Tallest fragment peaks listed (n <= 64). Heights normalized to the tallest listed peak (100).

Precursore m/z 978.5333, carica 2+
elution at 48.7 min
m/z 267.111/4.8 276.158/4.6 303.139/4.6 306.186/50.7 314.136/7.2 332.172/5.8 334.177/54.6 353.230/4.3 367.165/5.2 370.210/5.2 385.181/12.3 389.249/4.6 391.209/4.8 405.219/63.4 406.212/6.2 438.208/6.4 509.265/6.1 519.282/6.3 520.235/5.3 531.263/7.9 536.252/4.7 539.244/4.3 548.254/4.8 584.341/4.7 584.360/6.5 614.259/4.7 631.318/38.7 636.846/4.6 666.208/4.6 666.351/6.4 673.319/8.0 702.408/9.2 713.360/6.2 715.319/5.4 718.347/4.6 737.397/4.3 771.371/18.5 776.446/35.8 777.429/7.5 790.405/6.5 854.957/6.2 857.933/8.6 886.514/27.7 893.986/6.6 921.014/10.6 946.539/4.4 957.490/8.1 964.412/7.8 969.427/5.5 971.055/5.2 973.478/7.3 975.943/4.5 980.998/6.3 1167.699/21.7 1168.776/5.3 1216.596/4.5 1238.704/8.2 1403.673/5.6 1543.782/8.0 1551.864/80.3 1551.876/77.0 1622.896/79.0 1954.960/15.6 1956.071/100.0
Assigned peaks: 276.158 [y2 +EK], 389.249 [y3 +I], 886.514 [y8], 1167.699 [y11 +PAL], 584.341 [y11²⁺], 1238.704 [y12 +A], 1551.864 [y15 +PES], 776.446 [y15²⁺], 1622.896 [y16 +A], 334.177 [b2 +(cam)-LY], 405.219 [b3 +A], 631.318 [b5 +PE], 718.347 [b6 +S], 957.490 [b9 +APA], 771.371 [b7-H2O], 306.186 [a2], 1956.071 [precursor], 314.136 [internal PES], 370.210 [internal ALNA]
Hits:
#1 (cam)-LYAPESAPALALNAQIEK 0.40
Precursor neutral mass: 1955.052 Da

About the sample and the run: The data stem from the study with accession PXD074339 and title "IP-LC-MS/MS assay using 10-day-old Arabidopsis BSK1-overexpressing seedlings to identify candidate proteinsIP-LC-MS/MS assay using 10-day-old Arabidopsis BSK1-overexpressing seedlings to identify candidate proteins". Source organism: Arabidopsis thaliana. Conditions of this sample: material: seedlings; time: 10 days; extract: anti-GFP immunoprecipitation. Digestion enzyme: trypsin. Instrument: timsTOF Pro (fragmentation by CID).